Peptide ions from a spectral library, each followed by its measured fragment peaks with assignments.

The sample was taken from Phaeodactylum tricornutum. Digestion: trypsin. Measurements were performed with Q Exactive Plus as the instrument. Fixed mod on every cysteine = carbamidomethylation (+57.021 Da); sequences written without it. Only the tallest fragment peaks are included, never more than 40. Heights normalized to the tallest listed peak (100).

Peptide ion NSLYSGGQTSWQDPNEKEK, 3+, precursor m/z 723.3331
- 744.39(100) "y6"
- 202.08(44) "b2"
- 315.17(41) "b3"
- 174.09(25) "a2"
- 175.12(22)
- 1260.60(21) "y10"
- 1173.55(21) "y9"
- 859.41(20) "y7"
- 297.15(20) "b3-H2O"
- 927.41(17) "y16^2"
- 806.38(17)
- 1361.64(16) "y11"
- 159.09(15) "W immonium"
- 1261.58(15)
- 846.39(15) "y15^2 isotope"
- 223.11(15)
- 201.12(14) "internal SL"
- 623.81(14)
- 970.44(13) "y8-NH3"
- 157.06(13)
- 845.88(12) "y15^2"
- 987.46(11) "y8"
- 173.13(11) "internal SL-CO"
- 198.09(11)
- 670.33(11)
- 962.46(10)
- 404.25(10) "y3"
- 258.14(10) "y2-H2O"
- 186.09(10) "internal GQ"
- 226.12(9)
- 802.36(9) "y14^2"
- 598.28(9) "internal PNEKE"
- 638.34(9)
- 240.13(9)
- 1133.54(9)
- 1362.61(9)
- 369.70(8)
- 276.16(8) "y2"
- 667.33(8)
- 184.07(8) "b2-H2O"
Certainty: 99%

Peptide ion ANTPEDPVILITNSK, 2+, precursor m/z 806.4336
- 129.10(100) "y1-H2O"
- 136.08(90)
- 186.09(81) "b2"
- 120.08(80)
- 984.61(78) "y9"
- 342.13(73) "internal PED"
- 288.18(53)
- 175.12(48)
- 675.40(47) "y6"
- 1325.73(47) "y12"
- 147.11(44) "y1"
- 201.12(41)
- 449.24(40) "y4"
- 287.13(38) "b3"
- 199.11(37)
- 562.32(34) "y5"
- 227.10(34)
- 159.09(33)
- 788.50(31) "y7"
- 1099.64(31) "y10"
- 197.13(30)
- 423.30(28) "internal PVIL"
- 270.17(27)
- 663.36(27) "y12^2"
- 144.07(27)
- 143.12(26)
- 130.09(26) "y1-NH3"
- 216.10(25)
- 169.13(25)
- 443.18(25) "internal TPED"
- 185.16(24)
- 171.11(23)
- 348.19(22) "y3"
- 169.06(22) "b2-NH3"
- 310.14(22)
- 229.12(21)
- 159.08(21)
- 651.33(21) "internal PEDPVI"
- 310.21(21) "internal PVI"
- 228.13(20)
Certainty: 99%

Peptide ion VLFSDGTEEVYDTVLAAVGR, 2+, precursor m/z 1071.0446
- 1064.58(100) "y10"
- 213.16(57) "b2"
- 1163.64(55) "y11"
- 185.16(51) "a2"
- 786.48(46) "y8"
- 1292.67(43) "y12"
- 232.14(40) "y2"
- 901.51(39) "y9"
- 1421.72(39) "y13"
- 402.26(36)
- 1580.79(28)
- 473.28(27) "y5"
- 1579.80(16) "y15"
- 586.37(16) "y6"
- 1694.84(13) "y16"
- 331.21(12) "y3"
- 1782.84(11)
- 175.12(11) "y1"
- 343.12(10)
- 1695.81(9)
- 831.36(9)
- 1165.63(9)
- 868.70(9)
- 744.36(8)
- 785.32(8)
- 1066.16(8)
- 820.57(8)
- 235.11(8) "internal FS"
- 304.13(8)
- 211.14(8)
- 342.83(7)
- 823.60(7)
- 318.15(7)
Certainty: 99%

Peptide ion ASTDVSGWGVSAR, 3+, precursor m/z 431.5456
- 159.09(100) "W immonium"
- 489.28(89) "y5"
- 333.19(65) "y3"
- 129.10(51) "internal GV-CO"
- 175.12(43) "y1"
- 120.08(42)
- 130.06(37)
- 98.98(30)
- 136.08(25)
- 159.08(24) "b2"
- 131.08(24) "a2"
- 187.11(17) "internal VS"
- 187.09(16)
- 158.09(15) "y1-NH3"
- 819.41(13) "y8"
- 316.16(13) "y3-NH3"
- 217.08(12) "internal TD"
- 110.07(12)
- 132.08(11)
- 113.07(11)
- 379.21(11)
- 208.95(11)
- 732.38(10) "y7"
- 361.03(10)
- 170.06(10)
- 147.11(9)
- 143.12(9)
- 246.16(8) "y2"
- 171.08(8) "internal ST-H2O"
- 204.13(8)
- 130.09(8)
- 171.11(7)
- 157.10(7) "internal GV"
- 286.10(7)
- 244.11(7) "internal GW"
- 216.11(7) "internal GW-CO"
- 102.06(7)
- 329.67(6) "y6-NH3^2"
- 189.09(6) "internal ST"
- 675.35(6) "y6"
Certainty: 99%